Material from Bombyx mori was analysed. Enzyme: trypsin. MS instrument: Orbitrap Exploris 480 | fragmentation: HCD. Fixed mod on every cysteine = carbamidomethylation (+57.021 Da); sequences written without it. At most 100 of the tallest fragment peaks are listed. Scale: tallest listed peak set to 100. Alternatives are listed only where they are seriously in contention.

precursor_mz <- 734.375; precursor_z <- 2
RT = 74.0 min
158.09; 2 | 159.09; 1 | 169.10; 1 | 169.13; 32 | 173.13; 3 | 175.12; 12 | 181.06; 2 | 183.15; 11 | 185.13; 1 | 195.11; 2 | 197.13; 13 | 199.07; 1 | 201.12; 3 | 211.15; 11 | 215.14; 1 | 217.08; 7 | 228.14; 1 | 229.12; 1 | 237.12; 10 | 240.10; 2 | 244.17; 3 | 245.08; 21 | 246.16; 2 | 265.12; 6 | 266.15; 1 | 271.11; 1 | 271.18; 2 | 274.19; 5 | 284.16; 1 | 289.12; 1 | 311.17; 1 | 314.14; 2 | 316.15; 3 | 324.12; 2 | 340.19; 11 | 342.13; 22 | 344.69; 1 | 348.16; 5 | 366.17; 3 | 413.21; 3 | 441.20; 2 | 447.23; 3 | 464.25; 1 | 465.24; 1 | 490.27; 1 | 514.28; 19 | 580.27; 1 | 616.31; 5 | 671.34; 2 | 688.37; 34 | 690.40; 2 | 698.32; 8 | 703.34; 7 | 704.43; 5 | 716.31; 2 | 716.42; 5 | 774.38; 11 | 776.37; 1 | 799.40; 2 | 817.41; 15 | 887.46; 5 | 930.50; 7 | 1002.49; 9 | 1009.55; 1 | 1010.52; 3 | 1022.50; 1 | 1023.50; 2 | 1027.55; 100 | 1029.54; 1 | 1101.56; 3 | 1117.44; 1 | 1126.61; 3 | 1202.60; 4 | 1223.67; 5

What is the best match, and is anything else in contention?
DEPVPLEPTSEVR, probability 99%

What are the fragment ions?
- 175.12: y(1)
- 274.19: y(2)
- 490.27: y(4)
- 688.37: y(6)
- 344.69: y(6)^2
- 817.41: y(7)
- 930.50: y(8)
- 1027.55: y(9)
- 514.28: y(9)^2
- 1126.61: y(10)
- 1223.67: y(11)
- 245.08: b(2)
- 342.13: b(3)
- 441.20: b(4)
- 158.09: y(1)-17
- 671.34: y(6)-17
- 799.40: y(7)-18
- 1010.52: y(9)-17
- 324.12: b(3)-18
- 217.08: a(2)
- 314.14: a(3)
- 413.21: a(4)
- 169.13: int(PV-28)
- 183.15: int(PL-28)
- 197.13: int(PV)
- 201.12: int(EV-28)
- 211.15: int(PL)
- 229.12: int(EV)
- 316.15: int(SEV)
- 340.19: int(PLE)
Probably mixed in: TYTVDIASPSGEAR, charge 2, m/z 733.86; its peaks: y(2) 246.16, b(2) 265.12, b(3) 366.17, b(5) 580.27, y(6) 616.31, y(7) 703.34, y(8) 774.38, y(9) 887.46, y(10) 1002.49, y(11) 1101.56, y(12) 1202.60